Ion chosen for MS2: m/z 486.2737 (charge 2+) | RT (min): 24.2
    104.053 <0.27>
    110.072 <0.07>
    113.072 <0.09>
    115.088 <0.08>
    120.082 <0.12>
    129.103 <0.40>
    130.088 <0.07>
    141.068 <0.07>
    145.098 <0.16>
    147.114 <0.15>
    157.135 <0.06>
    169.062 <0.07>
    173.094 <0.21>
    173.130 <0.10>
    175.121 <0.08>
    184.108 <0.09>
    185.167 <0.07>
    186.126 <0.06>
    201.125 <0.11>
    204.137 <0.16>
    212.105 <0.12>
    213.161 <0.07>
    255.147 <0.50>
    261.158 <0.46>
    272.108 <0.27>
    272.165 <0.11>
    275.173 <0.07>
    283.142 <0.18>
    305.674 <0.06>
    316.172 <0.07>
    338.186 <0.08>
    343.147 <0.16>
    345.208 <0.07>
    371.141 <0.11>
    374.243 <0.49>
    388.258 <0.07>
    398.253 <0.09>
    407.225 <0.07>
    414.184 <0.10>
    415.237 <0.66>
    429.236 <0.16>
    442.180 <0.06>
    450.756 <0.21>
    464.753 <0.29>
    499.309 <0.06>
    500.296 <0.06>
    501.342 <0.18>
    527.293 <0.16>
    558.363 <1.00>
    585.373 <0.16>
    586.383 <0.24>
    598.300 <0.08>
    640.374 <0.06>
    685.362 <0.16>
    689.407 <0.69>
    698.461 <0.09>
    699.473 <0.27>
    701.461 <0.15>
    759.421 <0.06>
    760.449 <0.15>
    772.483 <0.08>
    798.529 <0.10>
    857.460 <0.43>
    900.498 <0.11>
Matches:
#1 AAS[-18.0106]AMAILGGK (0.90)
Mods: dehydration on S3; Theoretical neutral mass: 970.5270 Da; Share of listed intensity explained: 59%; Bond coverage: 9 of 10; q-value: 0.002; Residues whose order the peaks leave open: A6-I7
Fragment annotation: {"imm. M": 104.053, "int(AS[-18.0106]-CO)": 113.072, "a2+": 115.088, "y1-H2O+": 129.103, "y1-NH3+": 130.088, "int(AS[-18.0106])": 141.068, "y1+": 147.114, "a3+": 184.108, "y2-H2O+": 186.126, "y2+": 204.137, "b3+": 212.105, "a4+": 255.147, "y3+": 261.158, "int(S[-18.0106]AM)": 272.108, "b4+": 283.142, "int(MAI)": 316.172, "int(AS[-18.0106]AM)": 343.147, "y7++": 345.208, "y4+": 374.243, "b5+": 414.184, "y9++": 415.237, "y10++": 450.756, "y6+": 558.363, "y7+": 689.407, "y8+": 760.449, "y10+": 900.498}

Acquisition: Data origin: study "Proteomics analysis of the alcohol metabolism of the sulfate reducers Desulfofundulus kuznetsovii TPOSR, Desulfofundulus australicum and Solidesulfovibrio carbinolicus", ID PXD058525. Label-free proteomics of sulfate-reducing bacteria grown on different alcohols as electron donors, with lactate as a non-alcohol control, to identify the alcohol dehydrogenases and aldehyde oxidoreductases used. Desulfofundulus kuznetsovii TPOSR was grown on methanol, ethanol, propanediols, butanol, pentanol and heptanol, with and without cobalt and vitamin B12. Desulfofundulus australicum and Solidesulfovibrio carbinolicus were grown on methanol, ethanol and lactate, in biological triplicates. Sample conditions: material: cells; genotype: wild type; treatment: electron donor: ethanol; dose: 20 mM; medium: sulfate basal medium with cobalt and vitamin B12; time: mid-exponential phase. The digesting enzyme was trypsin. Instrument and fragmentation method: Orbitrap Exploris 480, HCD.